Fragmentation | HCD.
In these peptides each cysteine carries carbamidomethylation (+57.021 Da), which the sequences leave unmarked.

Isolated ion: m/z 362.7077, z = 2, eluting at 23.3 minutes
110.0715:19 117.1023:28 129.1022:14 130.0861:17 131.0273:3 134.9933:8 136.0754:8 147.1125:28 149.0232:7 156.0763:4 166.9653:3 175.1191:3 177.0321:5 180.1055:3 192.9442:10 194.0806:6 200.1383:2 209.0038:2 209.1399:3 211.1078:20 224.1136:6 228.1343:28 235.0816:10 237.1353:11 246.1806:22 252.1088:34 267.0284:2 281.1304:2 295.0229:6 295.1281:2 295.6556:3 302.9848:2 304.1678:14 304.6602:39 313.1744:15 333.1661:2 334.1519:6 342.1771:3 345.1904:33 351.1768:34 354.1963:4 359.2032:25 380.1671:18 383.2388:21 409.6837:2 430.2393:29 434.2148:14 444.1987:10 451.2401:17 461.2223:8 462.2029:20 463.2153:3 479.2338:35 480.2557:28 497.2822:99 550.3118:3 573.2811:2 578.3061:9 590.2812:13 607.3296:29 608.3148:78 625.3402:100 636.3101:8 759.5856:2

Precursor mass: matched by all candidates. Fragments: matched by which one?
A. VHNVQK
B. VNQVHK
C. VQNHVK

VQNHVK, option C. Matched b and y ion counts: 6 for A, 6 for B and 10 for C.

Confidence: near certain, 98%
Explained peaks: {"y_1": 147.1125, "y_2": 246.1806, "y_3": 383.2388, "y_4": 497.2822, "y_5": 625.3402, "y_5++": 313.1744, "b_2": 228.1343, "b_3": 342.1771, "b_4": 479.2338, "b_5": 578.3061, "y_1-H2O": 129.1022, "y_1-NH3": 130.0861, "y_4-NH3": 480.2557, "y_5-NH3": 608.3148, "y_5-NH3++": 304.6602, "b_2-NH3": 211.1078, "b_4-H2O": 461.2223, "b_4-NH3": 462.2029, "a_2": 200.1383, "a_4": 451.2401, "a_5": 550.3118, "parent-NH3++": 354.1963, "internal HV-CO": 209.1399, "internal NH-CO": 224.1136, "internal HV": 237.1353, "internal NH": 252.1088, "internal NHV": 351.1768, "internal QNH": 380.1671, "immonium H": 110.0715}